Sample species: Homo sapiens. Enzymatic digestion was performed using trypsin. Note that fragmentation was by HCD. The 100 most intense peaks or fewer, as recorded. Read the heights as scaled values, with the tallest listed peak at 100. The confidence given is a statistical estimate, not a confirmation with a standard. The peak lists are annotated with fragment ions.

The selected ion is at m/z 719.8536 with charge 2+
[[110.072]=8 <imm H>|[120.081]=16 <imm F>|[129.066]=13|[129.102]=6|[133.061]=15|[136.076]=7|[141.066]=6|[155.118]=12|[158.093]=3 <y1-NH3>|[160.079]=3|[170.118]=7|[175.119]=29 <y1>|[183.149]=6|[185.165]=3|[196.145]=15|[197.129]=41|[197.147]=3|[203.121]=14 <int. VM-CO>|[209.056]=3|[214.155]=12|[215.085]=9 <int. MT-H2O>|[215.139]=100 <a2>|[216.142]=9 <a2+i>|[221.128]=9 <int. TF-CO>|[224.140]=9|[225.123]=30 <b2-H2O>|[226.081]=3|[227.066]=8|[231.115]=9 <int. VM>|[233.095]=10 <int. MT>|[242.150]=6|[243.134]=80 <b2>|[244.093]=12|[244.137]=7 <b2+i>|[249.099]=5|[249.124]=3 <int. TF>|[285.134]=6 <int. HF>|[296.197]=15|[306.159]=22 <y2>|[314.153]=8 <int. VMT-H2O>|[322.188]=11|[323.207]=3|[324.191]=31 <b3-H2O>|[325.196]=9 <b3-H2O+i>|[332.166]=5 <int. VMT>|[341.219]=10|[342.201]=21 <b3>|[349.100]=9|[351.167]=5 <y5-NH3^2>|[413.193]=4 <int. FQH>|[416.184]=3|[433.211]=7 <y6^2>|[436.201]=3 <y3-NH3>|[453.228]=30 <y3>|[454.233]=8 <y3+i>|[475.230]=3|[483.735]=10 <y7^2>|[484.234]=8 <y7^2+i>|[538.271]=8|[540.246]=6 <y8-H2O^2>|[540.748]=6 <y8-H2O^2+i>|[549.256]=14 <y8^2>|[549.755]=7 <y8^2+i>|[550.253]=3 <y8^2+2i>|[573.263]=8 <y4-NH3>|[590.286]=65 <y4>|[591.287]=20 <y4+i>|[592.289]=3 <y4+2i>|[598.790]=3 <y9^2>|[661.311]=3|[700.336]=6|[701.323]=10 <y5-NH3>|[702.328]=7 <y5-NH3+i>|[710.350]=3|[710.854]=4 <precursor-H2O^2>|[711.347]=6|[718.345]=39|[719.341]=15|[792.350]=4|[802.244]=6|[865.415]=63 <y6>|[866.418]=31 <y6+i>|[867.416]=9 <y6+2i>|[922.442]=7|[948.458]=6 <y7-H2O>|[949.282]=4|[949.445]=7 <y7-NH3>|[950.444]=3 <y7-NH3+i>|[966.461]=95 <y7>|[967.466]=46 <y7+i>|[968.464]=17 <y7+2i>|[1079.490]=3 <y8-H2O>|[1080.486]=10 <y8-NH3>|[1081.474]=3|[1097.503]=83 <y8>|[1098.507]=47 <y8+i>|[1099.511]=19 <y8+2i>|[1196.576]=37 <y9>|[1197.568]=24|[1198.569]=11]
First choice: Q(+0.98)LVMTFQHFMR
P(correct): 0.90
Not ruled out: QLVMTFQHFMR as its M+1 isotope [0.05]
Calculated mass: 1437.6897 Da | Protein match: Histone-lysine N-methyltransferase SMYD3 (SMYD3, Q9H7B4) | Taxon: Homo sapiens | Precursor neutral mass: 1437.693 Da